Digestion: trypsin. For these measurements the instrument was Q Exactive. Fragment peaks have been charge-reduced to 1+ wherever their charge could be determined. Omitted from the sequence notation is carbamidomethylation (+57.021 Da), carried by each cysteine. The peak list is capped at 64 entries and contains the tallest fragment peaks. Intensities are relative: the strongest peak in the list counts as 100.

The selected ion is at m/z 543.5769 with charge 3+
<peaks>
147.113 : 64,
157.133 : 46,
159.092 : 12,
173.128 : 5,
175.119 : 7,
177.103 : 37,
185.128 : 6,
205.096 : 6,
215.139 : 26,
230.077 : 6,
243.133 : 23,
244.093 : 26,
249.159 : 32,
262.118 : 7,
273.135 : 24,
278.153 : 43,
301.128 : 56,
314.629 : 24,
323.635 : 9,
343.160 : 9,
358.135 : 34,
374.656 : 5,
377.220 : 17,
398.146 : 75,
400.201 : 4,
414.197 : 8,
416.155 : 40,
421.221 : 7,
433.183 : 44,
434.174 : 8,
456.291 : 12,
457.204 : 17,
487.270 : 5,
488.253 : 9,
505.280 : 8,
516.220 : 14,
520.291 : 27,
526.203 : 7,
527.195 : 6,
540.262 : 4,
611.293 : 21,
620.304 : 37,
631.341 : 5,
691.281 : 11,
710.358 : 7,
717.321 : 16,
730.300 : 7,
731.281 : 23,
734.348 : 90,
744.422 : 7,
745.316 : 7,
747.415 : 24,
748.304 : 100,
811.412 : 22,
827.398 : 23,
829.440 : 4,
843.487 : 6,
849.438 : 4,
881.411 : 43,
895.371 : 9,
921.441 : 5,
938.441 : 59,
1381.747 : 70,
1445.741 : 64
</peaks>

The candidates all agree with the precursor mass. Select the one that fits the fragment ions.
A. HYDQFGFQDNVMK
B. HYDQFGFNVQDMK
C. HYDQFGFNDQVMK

C, sequence HYDQFGFNDQVMK. Totals of matched b and y ions: 12 for A, 12 for B and 14 for C.

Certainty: 0.99
Labelled peaks: {"147.113": "y1", "278.153": "y2", "377.220": "y3", "505.280": "y4", "620.304": "y5", "734.348": "y6", "881.411": "y7", "938.441": "y8", "301.128": "b2", "416.155": "b3", "691.281": "b5", "748.304": "b6", "374.656": "b6^2", "895.371": "b7", "487.270": "y4-18", "488.253": "y4-17", "717.321": "y6-17", "398.146": "b3-18", "526.203": "b4-18", "730.300": "b6-18", "731.281": "b6-17", "273.135": "a2", "177.103": "int(FG-28)", "205.096": "int(FG)", "230.077": "int(ND)", "244.093": "int(DQ)", "262.118": "int(FN)", "343.160": "int(DQV)", "358.135": "int(NDQ)", "457.204": "int(NDQV)"}